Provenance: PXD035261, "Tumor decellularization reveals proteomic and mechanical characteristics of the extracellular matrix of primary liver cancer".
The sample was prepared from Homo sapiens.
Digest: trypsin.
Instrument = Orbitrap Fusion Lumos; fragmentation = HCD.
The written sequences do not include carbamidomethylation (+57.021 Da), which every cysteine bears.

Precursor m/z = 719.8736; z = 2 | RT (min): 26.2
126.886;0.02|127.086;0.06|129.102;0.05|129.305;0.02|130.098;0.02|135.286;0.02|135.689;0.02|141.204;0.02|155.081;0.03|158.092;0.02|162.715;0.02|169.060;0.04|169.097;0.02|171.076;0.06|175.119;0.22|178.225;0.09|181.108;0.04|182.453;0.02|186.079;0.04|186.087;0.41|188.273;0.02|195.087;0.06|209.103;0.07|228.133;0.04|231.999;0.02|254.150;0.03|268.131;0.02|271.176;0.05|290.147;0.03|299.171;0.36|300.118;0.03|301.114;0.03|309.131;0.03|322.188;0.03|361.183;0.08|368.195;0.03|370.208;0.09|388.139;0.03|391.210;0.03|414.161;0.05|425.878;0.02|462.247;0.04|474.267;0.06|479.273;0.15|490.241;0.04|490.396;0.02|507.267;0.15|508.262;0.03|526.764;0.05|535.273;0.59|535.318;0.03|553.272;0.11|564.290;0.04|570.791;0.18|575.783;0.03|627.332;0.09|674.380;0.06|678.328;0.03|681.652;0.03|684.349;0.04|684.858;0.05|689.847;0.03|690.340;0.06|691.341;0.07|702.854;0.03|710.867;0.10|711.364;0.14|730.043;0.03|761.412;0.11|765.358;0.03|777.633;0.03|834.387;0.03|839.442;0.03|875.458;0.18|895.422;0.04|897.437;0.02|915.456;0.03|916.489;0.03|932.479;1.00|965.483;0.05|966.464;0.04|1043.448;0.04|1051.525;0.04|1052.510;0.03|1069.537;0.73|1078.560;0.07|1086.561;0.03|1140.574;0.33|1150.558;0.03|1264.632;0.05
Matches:
* ANIAHGNSSIIADR (prob. 99%)
Formula: C59H99N21O21
Calculated mass: 1437.7324 Da
Precursor mass error: +0.1 ppm
Explained intensity: 78%
Bond coverage: 12 of 13
From protein: C-1-tetrahydrofolate synthase, cytoplasmic (MTHFD1, P11586)
Residues: 640-653
Neutral mass: 1437.733 Da
Peptide ends: one end was not made by the enzyme
Annotated peaks: y1 +R at 175.119, y2 +D at 290.147, y3 +A at 361.183, y4 +I at 474.267, y6 +SI at 674.380, y7 +S at 761.412, y8 +N at 875.458, y9 +G at 932.479, y10 +H at 1069.537, y10 2+ at 535.273, y11 +A at 1140.574, y11 2+ at 570.791, y12 2+ +I at 627.332, y13 2+ +N at 684.349, b2 +AN at 186.087, b3 +I at 299.171, b4 +A at 370.208, b5 +H at 507.267, b6 +G at 564.290, b7 +N at 678.328, b8 +S at 765.358, b10 +SI at 965.483, b11 +I at 1078.560, b13 +AD at 1264.632, y9-NH3 at 915.456, y10-H2O at 1051.525, y10-NH3 at 1052.510, y10-NH3 2+ at 526.764, b2-NH3 at 169.060, b5-NH3 at 490.241, b9-H2O at 834.387, a2 at 158.092, a3 at 271.176, a5 at 479.273, p-H2O 2+ at 710.867, p-NH3 2+ at 711.364, int AH-CO at 181.108, int HG at 195.087, int AH at 209.103, int NI at 228.133, int HGN at 309.131, int IAH at 322.188